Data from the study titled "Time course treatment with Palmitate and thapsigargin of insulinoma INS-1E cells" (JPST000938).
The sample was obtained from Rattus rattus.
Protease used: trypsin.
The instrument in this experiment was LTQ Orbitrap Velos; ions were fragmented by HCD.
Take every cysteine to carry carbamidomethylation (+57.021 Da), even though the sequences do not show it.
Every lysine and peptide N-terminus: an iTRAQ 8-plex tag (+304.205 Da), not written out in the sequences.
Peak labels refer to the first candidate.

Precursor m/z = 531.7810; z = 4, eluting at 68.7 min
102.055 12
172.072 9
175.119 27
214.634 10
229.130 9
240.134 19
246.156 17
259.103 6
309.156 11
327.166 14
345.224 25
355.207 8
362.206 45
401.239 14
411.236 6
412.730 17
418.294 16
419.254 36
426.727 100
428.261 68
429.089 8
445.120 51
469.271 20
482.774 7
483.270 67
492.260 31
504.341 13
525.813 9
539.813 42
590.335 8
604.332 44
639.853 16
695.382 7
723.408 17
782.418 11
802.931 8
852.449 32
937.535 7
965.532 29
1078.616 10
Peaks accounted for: 175.12: y_1 +R; 246.16: y_2 +A; 345.22: y_3 +V; 492.26: y_4 +M[+15.9949]; 723.41: b_3 +RFD; 362.21: b_3++; 852.45: b_4 +E; 426.73: b_4++; 965.53: b_5 +I; 483.27: b_5++; 1078.62: b_6 +L; 539.81: b_6++; 604.33: b_7++ +E; 639.85: b_8++ +A; 229.13: y_2-NH3; 428.26: y_4-CH4SO; 695.38: y_7-CH4SO; 782.42: y_8-CH4SO; 937.54: a_5; 102.06: imm. E
ID: RFDEILEASD[-18.0106]GIM[+15.9949]VAR [weak]; alternatively RFDEILEAS[-18.0106]DGIM[+15.9949]VAR [very weak]
The doubt is over which residue is modified.
Precursor neutral mass: 2123.095 Da